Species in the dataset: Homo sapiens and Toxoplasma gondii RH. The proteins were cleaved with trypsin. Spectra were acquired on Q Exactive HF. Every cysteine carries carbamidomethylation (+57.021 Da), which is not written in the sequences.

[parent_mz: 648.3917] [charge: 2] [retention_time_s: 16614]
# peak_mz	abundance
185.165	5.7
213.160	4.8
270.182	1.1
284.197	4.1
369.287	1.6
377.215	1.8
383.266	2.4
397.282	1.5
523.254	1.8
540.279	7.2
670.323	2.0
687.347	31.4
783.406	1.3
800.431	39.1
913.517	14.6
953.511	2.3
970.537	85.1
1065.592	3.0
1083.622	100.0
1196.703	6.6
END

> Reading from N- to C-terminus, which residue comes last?
Arginine, R.

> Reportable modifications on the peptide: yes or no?
No.

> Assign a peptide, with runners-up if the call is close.
VLLGLLFYTTR
Posterior probability: 0.99

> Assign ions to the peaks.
{"a2": 185.165, "b2": 213.160, "internal LLG": 284.197, "y3": 377.215, "b4": 383.266, "internal LLGL": 397.282, "y4-NH3": 523.254, "y4": 540.279, "y5-NH3": 670.323, "y5": 687.347, "y6-NH3": 783.406, "y6": 800.431, "y7": 913.517, "y8-NH3": 953.511, "y8": 970.537, "y9": 1083.622, "y10": 1196.703}

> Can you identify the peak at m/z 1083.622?
Identity of m/z 1083.622: y9 - the last 9 residues (LGLLFYTTR), charge 1+.

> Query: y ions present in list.
y3, y4, y5, y6, y7, y8, y9 and y10.

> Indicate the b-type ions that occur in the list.
b2 and b4.